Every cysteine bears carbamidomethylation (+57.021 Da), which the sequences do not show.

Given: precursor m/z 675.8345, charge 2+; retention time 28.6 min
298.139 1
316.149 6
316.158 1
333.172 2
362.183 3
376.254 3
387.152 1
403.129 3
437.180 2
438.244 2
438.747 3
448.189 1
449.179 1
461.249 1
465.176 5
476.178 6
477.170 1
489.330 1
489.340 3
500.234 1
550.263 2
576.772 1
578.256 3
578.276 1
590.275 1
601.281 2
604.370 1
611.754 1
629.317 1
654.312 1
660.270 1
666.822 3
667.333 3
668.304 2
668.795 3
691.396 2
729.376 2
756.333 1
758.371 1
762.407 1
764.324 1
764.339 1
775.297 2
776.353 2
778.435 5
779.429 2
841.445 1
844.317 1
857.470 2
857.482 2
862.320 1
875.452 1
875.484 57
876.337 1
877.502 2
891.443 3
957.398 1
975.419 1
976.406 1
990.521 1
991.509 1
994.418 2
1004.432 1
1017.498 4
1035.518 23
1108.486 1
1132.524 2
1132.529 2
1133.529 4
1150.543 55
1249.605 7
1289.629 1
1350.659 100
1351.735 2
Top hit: TVDCPSSDITKK, 99%
Mods: only the fixed ones | Elemental formula: C55H95N15O22S | Calculated mass: 1349.6497 Da | Precursor error: +3.5 ppm | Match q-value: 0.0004 | Neutral mass: 1349.654 Da | Stretches of unproven order: T10-K12
Annotated peaks: 298.14 (b3-H2O), 316.15 (b3), 376.25 (y3), 387.15 (PSSD internal), 438.24 (y8^2), 438.75 (y8^2 isotope), 448.19 (a4), 476.18 (b4), 489.34 (y4), 500.23 (PSSDI internal), 601.28 (PSSDIT internal), 604.37 (y5), 660.27 (b6), 666.82 (p-H2O^2), 691.40 (y6), 778.44 (y7), 844.32 (b8-H2O), 857.47 (y8-H2O), 862.32 (b8), 875.48 (y8), 957.40 (b9-H2O), 975.42 (b9), 1017.50 (y9-H2O), 1035.52 (y9), 1132.53 (y10-H2O), 1133.53 (y10-NH3), 1150.54 (y10), 1249.61 (y11), 1350.66 (p)

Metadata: The specimen is from Chryseobacterium nematophagum. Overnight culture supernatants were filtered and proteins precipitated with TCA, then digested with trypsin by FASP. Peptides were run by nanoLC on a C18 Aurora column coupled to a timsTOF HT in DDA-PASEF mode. Conditions of this sample: material: culture supernatant (secreted proteins); genotype: wild type; time: overnight culture; extract: TCA precipitation. Proteins were proteolysed with trypsin. The instrument in this experiment was timsTOF HT.